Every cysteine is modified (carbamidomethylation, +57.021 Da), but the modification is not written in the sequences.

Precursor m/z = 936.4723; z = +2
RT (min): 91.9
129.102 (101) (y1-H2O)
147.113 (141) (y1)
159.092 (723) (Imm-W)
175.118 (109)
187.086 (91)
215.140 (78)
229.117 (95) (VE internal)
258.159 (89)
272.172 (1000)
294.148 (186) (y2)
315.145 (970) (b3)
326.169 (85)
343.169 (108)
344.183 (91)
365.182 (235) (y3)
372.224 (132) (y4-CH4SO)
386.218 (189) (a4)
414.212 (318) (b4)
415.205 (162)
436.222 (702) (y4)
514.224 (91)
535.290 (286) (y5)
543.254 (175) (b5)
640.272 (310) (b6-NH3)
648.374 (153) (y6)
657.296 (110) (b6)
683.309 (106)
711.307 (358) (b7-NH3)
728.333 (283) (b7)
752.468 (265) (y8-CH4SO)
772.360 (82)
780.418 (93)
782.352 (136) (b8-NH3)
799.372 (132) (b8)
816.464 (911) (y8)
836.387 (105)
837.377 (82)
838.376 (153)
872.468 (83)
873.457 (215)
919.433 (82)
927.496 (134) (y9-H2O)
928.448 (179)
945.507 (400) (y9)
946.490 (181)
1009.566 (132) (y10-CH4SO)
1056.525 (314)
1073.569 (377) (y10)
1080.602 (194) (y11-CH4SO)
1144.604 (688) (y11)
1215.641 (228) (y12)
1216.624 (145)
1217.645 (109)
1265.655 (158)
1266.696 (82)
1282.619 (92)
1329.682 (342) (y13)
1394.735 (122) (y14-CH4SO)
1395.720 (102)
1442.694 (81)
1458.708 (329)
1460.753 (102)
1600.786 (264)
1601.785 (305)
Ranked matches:
  AGWVENAAQEPALVAAM[+15.9949]K | 0.99
PTMs: oxidation on M17
Chemical formula: C82H130N22O26S
Theoretical neutral mass: 1870.9247 Da
Explained intensity: 64%
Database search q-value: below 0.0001

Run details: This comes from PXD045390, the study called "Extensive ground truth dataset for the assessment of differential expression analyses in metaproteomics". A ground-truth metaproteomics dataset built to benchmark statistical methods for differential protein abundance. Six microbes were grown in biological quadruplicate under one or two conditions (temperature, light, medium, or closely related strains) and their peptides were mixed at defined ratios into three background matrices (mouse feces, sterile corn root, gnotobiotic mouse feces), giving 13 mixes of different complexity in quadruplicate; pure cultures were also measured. Digested with trypsin. Data were collected with HCD fragmentation on Orbitrap Exploris 480.